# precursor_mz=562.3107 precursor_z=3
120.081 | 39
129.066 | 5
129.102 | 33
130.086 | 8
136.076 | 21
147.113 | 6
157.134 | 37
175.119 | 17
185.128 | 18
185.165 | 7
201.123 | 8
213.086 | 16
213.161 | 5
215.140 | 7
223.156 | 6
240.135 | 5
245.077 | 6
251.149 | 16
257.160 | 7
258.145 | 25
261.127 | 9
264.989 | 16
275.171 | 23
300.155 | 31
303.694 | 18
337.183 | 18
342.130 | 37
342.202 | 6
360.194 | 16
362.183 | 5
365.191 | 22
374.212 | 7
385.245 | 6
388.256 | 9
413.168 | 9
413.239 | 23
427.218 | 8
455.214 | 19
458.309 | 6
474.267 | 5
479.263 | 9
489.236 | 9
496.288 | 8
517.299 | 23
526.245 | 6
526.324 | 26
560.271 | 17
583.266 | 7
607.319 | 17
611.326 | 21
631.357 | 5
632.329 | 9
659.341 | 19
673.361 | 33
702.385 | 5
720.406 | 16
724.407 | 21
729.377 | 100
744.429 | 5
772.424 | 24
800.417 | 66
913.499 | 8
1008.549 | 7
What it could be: {"LADIIM[+15.9949]VLAPDEIQK": "99%"}
Modified residues: oxidation on M6 | Theoretical neutral mass: 1683.9117 Da | Intensity explained: 66% | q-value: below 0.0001 | Order taken from the database: L1-A2
Peak identities:
y(1)-H2O+: 129.10
y(1)-NH3+: 130.09
y(1)+: 147.11
a(2)+: 157.13
b(2)+: 185.13
internal-VL-CO: 185.17
internal-PD: 213.09
internal-VL: 213.16
internal-DE: 245.08
y(2)-H2O+: 257.16
y(2)-NH3+: 258.15
internal-IM[+15.9949]: 261.13
y(2)+: 275.17
b(3)+: 300.16
internal-PDE: 342.13
internal-DII: 342.20
internal-IM[+15.9949]V: 360.19
y(6)++: 365.19
internal-IIM[+15.9949]: 374.21
a(4)+: 385.25
y(3)+: 388.26
internal-APDE: 413.17
b(4)+: 413.24
internal-PDEI: 455.21
internal-DIIM[+15.9949]: 489.24
y(4)+: 517.30
b(5)+: 526.32
y(5)+: 632.33
b(6)+: 673.36
y(6)+: 729.38
a(7)+: 744.43
b(7)+: 772.42
y(7)+: 800.42
y(8)+: 913.50

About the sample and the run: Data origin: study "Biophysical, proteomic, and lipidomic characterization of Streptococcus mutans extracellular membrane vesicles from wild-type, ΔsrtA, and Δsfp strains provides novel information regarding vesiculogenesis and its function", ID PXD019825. In terms of species, the sample is from Streptococcus mutans serotype C. Recorded for this sample: material: cytoplasmic membrane; medium: Terleckyj defined medium; genotype: srtA deletion. Protein cleavage by trypsin. Spectra were acquired on Q Exactive HF.